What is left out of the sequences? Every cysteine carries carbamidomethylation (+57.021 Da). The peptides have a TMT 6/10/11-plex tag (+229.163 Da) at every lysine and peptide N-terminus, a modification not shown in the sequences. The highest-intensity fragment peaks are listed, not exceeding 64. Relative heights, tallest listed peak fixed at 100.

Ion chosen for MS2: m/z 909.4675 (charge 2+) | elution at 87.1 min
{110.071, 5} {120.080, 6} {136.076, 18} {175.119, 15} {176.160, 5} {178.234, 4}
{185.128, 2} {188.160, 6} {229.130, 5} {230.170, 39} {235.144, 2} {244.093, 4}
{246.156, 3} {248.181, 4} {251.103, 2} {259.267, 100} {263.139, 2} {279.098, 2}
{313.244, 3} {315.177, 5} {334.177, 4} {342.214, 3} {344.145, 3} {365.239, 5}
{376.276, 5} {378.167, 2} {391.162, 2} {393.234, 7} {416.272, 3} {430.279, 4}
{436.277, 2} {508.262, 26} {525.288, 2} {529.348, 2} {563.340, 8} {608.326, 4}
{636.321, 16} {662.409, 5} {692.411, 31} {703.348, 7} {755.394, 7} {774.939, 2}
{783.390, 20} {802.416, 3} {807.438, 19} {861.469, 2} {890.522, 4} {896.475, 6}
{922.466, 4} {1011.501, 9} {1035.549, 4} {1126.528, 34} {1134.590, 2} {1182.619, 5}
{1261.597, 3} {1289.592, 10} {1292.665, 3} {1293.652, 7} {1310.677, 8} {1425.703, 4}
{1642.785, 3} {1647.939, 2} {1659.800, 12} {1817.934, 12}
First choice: YDQFIDDYVALAR (99%)
Modifications: only the fixed ones; Explained intensity: 65%; Cleavages seen: 11 of 12; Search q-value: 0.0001; Species: Bacillus subtilis; Order not fixed by the main ion series: A10-L11
Ion assignments: imm F 120.08, imm Y 136.08, y1 175.12, int(AL) 185.13, y2-NH3 229.13, whole tag 230.17, int(YV-CO) 235.14, int(DQ) 244.09, y2 246.16, int(DY-CO) 251.10, int(YV) 263.14, int(DY) 279.10, int(YVA) 334.18, y3-NH3 342.21, int(IDD) 344.15, a1 365.24, int(DYV) 378.17, int(DQF) 391.16, b1 393.23, y4 430.28, b2 508.26, y5 529.35, a3 608.33, b3 636.32, y6 692.41, a4 755.39, b4 783.39, y7 807.44, b5 896.48, y8 922.47, b6 1011.50, y9 1035.55, b7 1126.53, y10 1182.62, a8 1261.60, b8 1289.59, y11-H2O 1292.67, y11-NH3 1293.65, y11 1310.68, y12 1425.70, parent 1817.93

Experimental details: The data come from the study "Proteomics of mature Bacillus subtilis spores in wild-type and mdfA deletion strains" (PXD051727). The sample was prepared from Bacillus subtilis PY79. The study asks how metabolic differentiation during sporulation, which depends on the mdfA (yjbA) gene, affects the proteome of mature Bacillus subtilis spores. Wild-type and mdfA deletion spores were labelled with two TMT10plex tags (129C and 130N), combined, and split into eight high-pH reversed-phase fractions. Experimental condition: strain: PY79; material: mature spores; extract: high pH reversed-phase peptide fraction; fraction: 4. Digestion protease: trypsin. Data were collected on Orbitrap Fusion.